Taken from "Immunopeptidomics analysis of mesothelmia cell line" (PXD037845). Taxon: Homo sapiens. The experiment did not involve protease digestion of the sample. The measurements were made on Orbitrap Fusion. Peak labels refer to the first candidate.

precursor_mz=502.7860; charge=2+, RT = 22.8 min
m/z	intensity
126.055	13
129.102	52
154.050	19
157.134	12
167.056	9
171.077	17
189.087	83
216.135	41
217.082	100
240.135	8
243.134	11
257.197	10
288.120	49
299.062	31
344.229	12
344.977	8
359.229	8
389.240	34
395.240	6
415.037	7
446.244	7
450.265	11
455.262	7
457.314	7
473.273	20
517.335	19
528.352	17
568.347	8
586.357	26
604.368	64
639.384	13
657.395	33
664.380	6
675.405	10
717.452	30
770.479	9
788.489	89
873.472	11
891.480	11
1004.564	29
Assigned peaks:
* 389.240 = y(3)+ +KEL
* 517.335 = y(4)+ +K
* 604.368 = y(5)+ +S
* 717.452 = y(6)+ +L
* 359.229 = y(6)++
* 788.489 = y(7)+ +A
* 217.082 = b(2)+ +SE
* 288.120 = b(3)+ +A
* 873.472 = b(8)+
* 243.134 = y(2)-H2O+
* 586.357 = y(5)-H2O+
* 770.479 = y(7)-H2O+
* 450.265 = y(8)-H2O++
* 189.087 = a(2)+
* 1004.564 = precursor+
* 216.135 = internal SK
* 257.197 = internal KK
* 344.229 = internal SKK
* 457.314 = internal LSKK
* 473.273 = internal SKKE
Ranked matches:
- SEALSKKEL, probability 0.99
Formula: C43H77N11O16 | Monoisotopic mass: 1003.5550 Da | Protein: Eukaryotic translation initiation factor 4 gamma 3 (EIF4G3, O43432) | Position in protein: 1413-1421 | Species: Homo sapiens | Order not fixed by the main ion series: S1-E2, K7-E8